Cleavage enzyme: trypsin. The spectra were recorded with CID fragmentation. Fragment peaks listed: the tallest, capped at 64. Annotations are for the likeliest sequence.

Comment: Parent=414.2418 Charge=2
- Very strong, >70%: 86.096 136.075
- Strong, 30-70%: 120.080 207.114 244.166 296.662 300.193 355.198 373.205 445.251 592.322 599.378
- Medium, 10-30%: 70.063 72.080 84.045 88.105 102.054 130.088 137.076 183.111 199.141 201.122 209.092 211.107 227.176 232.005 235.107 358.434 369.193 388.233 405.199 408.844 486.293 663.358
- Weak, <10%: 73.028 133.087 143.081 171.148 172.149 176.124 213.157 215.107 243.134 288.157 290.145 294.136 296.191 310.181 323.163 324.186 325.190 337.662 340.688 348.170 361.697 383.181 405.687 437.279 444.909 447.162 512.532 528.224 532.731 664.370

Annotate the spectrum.
70.063 = immonium P | 72.080 = immonium V | 84.045 = immonium E-H2O | 86.096 = immonium L/I | 102.054 = a1 | 130.088 = y1-NH3 | 201.122 = a2 | 211.107 = b2-H2O | 244.166 = y2 | 300.193 = y5^2 | 324.186 = b3-H2O | 355.198 = y3-H2O | 373.205 = y3 | 437.279 = b4-H2O | 486.293 = y4 | 599.378 = y5

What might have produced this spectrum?
EVLLEPK, 0.90
Another precursor seems to contribute: YAFGGVGR, charge 2, m/z 413.71; its peaks: 235.107 = b2 | 388.233 = y4 | 445.251 = y5 | 592.322 = y6 | 663.358 = y7